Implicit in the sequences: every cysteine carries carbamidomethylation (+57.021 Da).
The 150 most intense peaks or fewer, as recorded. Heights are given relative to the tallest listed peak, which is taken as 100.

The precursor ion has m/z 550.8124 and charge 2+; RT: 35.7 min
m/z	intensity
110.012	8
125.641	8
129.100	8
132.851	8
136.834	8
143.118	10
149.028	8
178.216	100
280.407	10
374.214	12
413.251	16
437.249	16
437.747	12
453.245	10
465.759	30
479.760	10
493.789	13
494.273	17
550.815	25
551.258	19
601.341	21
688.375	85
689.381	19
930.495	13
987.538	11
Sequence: LGK[GG]SNIQAR (99%)
Elemental formula: C45H81N17O15
Theoretical neutral mass: 1099.6098 Da
Error: +0.4 ppm
Share of listed intensity explained: 50%
Bond coverage: 5 of 8
From protein: Chromatin target of PRMT1 protein (CHTOP, Q9Y3Y2)
Organism: Homo sapiens
Neutral mass: 1099.610 Da
Identified fragments:
  374.214 y_3 +QAR
  601.341 y_5 +NI
  688.375 y_6 +S
  465.759 y_7²⁺ +K[GG]
  987.538 y_8 +G
  494.273 y_8²⁺
  413.251 b_3 +LGK[GG]
  143.118 a_2
  550.815 parent²⁺
  689.381 y_6+i

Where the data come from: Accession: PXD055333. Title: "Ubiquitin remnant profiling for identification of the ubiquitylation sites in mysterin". Sample source (organism): Homo sapiens. Sample conditions: strain: HEK293T; material: cells; genotype: mysterin RING finger mutant (H4014N) overexpression; extract: K-ε-GG ubiquitin remnant peptide enrichment. The proteins underwent trypsin digestion. The peptide ions were fragmented by HCD; the mass spectrometer was Orbitrap Fusion Lumos.